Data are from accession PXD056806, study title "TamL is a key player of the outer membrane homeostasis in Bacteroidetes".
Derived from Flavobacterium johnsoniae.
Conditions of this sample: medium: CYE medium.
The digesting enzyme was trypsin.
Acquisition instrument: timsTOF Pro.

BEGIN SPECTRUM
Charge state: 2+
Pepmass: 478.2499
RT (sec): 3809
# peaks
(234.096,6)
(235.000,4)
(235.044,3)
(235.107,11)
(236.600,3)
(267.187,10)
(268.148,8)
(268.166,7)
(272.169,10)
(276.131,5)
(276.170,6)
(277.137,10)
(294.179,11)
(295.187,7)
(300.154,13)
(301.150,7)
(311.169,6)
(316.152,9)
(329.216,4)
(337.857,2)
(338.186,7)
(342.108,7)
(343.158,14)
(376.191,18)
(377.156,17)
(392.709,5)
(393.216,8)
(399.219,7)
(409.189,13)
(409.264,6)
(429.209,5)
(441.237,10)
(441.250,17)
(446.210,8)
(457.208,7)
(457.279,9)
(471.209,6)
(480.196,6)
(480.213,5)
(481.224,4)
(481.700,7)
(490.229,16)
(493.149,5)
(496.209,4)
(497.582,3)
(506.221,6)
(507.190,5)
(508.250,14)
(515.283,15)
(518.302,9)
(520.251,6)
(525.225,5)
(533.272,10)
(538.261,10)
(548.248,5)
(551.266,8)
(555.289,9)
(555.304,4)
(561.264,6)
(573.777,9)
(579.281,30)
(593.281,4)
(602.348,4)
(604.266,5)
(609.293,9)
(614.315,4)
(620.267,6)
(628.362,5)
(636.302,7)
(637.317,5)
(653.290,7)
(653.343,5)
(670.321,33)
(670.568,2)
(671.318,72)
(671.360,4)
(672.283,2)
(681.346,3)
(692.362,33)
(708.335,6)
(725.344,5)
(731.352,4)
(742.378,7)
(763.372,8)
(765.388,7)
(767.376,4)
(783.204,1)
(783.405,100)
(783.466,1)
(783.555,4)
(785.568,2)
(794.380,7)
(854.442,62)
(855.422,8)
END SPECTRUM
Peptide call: TALDNFFK
Confidence: 99%
Modifications: none
Formula: C45H66N10O13
Calculated monoisotopic mass: 954.4811 Da
Precursor mass error: +4.4 ppm
Share of listed intensity explained: 32%
Bonds covered: 6 of 7
Protein match: Phosphoribosylformylglycinamidine synthase (purL, A0A1J7BM76)
Location: 1053-1060
Residues the ladder does not order: F7-K8
Ion assignments:
b3-H2O	268.166
y2-H2O	276.170
y2	294.179
internal-ALD	300.154
internal-NFF	409.189
y3	441.250
internal-LDNF	490.229
y4	555.289
y5-NH3	653.290
y5	670.321
y6-H2O	765.388
y6	783.405
y7	854.442